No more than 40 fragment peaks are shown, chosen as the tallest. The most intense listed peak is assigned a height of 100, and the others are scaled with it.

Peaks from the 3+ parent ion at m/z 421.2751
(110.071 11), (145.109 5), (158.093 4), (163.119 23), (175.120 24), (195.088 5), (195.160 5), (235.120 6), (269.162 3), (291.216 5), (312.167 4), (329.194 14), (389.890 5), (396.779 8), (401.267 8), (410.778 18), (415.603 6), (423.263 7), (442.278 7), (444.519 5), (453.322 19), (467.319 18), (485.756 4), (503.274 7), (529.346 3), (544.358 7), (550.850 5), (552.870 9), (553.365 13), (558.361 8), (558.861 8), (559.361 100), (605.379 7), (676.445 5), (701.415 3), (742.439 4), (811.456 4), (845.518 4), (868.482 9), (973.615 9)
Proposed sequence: [+144.1021]-K[+144.1021]MK[+144.1021]LPGR
Chance of being right: 90%
Alternative assignments: none found
Mods: an iTRAQ 4-plex tag on the N-terminus, an iTRAQ 4-plex tag on K1 and an iTRAQ 4-plex tag on K3 | Chemical formula: C48[13C]9H104N15[15N]3O11S | Error: -2.5 ppm | From protein: Large ribosomal subunit protein eL18 (RPL18, Q07020) | Taxon: Homo sapiens | Order taken from the database: M2-K3, P5-G6
Peaks accounted for:
(110.071 11) [?], (145.109 5) [intact tag], (158.093 4) [y1-NH3], (163.119 23) [?], (175.120 24) [y1], (195.088 5) [?], (195.160 5) [?], (235.120 6) [?], (269.162 3) [?], (291.216 5) [?], (312.167 4) [y3-NH3], (329.194 14) [y3], (389.890 5) [?], (396.779 8) [?], (401.267 8) [?], (410.778 18) [b3++], (415.603 6) [precursor-NH3+++], (423.263 7) [y6++], (442.278 7) [y4], (444.519 5) [?], (453.322 19) [?], (467.319 18) [b4++], (485.756 4) [?], (503.274 7) [?], (529.346 3) [?], (544.358 7) [b6++], (550.850 5) [?], (552.870 9) [?], (553.365 13) [?], (558.361 8) [?], (558.861 8) [?], (559.361 100) [?], (605.379 7) [?], (676.445 5) [?], (701.415 3) [?], (742.439 4) [?], (811.456 4) [?], (845.518 4) [y6], (868.482 9) [?], (973.615 9) [?]

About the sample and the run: This one is from Homo sapiens. Sample details: strain: HCT116; material: cells; health: colorectal cancer; itraq mix: metastatic clone (116, 117) vs non-metastatic parent clone (114, 115). Digestion: trypsin. The experiment used LTQ Orbitrap Velos as its mass spectrometer.